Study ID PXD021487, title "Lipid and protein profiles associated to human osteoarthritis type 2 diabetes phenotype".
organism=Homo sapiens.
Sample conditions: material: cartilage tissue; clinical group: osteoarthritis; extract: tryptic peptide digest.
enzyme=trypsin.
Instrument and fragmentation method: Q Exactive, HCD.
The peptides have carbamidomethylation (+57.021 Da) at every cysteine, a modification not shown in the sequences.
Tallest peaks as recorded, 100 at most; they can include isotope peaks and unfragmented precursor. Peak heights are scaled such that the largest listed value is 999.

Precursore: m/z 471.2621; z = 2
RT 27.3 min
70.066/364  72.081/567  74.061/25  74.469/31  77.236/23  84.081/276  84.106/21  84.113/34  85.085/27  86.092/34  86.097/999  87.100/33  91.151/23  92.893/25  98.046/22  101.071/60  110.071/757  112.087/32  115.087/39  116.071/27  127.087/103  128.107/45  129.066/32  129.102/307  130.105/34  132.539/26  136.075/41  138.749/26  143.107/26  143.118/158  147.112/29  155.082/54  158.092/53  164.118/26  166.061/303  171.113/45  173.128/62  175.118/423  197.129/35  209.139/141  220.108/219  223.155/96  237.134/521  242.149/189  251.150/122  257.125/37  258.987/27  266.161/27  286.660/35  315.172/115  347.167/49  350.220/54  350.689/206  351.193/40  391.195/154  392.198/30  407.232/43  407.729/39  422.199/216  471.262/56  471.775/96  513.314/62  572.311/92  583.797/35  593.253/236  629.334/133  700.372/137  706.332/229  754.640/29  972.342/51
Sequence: AGIAGPKGDR
How sure: near certain
Not ruled out: -
Mass error: +0.7 ppm | Backbone bonds with an ion: 6 of 9 | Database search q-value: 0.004 | Protein: Collagen alpha-1(II) chain (COL2A1, P02458) | Cleavage: one end was not made by the enzyme | Order not fixed by the main ion series: A1-G2, P6-K7, G8-D9
Fragment annotation: imm P at 70.066, imm K-NH3 at 84.081, imm K-NH3 M+1 at 85.085, imm L/I at 86.097, imm L/I M+1 at 87.100, a2 at 101.071, imm R-NH3 at 112.087, b2 at 129.066, y1-NH3 at 158.092, y1 at 175.118, b3 at 242.149, y5^2+ at 286.660, y6^2+ at 315.172, y3 at 347.167, y7^2+ at 350.689, y7^2+ M+1 at 351.193, y8^2+ at 407.232, precursor^2+ at 471.262, y5 at 572.311, y6 at 629.334, y7 at 700.372